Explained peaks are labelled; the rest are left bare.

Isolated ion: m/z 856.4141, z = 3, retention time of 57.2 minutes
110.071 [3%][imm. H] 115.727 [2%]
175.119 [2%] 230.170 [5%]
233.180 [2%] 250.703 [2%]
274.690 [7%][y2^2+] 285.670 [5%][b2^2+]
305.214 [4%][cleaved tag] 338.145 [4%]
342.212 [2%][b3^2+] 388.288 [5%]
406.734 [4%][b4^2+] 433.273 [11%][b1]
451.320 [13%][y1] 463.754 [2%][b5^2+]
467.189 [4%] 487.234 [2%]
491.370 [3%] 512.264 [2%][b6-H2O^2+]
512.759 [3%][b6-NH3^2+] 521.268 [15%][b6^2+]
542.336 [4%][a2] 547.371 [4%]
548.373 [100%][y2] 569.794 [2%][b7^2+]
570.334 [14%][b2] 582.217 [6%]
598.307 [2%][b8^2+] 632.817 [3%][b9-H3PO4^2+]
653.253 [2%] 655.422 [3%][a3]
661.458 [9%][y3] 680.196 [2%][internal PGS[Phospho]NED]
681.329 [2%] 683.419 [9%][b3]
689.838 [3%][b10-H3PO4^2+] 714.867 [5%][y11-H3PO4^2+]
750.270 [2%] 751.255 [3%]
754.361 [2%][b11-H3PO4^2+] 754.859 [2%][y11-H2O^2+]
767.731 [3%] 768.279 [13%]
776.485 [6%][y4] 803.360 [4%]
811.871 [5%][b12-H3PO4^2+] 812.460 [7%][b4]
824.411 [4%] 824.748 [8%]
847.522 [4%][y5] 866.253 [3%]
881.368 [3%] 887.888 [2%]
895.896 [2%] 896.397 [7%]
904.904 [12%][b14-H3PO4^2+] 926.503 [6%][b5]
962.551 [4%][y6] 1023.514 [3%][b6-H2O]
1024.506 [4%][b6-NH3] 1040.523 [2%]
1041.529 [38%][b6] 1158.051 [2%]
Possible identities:
  [TMTpro]-QHLENDPGS[Phospho]NEDADIPK[TMTpro] (prob. 0.99)
Modifications: a TMTpro tag on the N-terminus, phosphorylation on S9 and a TMTpro tag on K17 | Backbone bonds with an ion: 14 of 16 | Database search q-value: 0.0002 | Source protein: Thioredoxin-like protein 1 (Txnl1, Q8CDN6) | Location: 105-121 | Taxon: Mus musculus | Observed mass: 2566.220 Da

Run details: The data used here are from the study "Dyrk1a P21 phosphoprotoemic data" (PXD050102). The sample is from Mus musculus. Recorded for this sample: material: whole brain; time: postnatal day 21; extract: phosphopeptide immunoaffinity enrichment. Digestion was done with trypsin. Data were collected with HCD fragmentation on Orbitrap Fusion.